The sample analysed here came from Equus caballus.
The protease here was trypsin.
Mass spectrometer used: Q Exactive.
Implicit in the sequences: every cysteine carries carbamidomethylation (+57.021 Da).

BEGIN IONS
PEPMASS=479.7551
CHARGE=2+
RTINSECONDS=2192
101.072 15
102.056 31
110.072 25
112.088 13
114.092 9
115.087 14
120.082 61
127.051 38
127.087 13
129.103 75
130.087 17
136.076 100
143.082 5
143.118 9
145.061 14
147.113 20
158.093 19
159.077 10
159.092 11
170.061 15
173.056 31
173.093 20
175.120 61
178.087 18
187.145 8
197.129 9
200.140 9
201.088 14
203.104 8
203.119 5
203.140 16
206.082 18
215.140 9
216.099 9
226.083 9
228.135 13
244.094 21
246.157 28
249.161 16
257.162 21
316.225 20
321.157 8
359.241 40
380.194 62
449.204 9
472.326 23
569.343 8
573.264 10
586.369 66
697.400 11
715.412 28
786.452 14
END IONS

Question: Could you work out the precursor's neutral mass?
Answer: (m/z − 1.00728) × 2 = 957.496 Da.

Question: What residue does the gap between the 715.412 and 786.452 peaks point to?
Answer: Delta = 71.040; match: alanine (A) (residue mass 71.037).

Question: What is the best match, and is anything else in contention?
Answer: GDAENLLAR (99%)

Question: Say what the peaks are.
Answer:
175.120  y1
246.157  y2
359.241  y3
472.326  y4
586.369  y5
715.412  y6
786.452  y7
173.056  b2
244.094  b3
158.093  y1-NH3
569.343  y5-NH3
697.400  y6-H2O
226.083  b3-H2O
145.061  a2
216.099  a3
102.056  imm E
112.088  imm R-NH3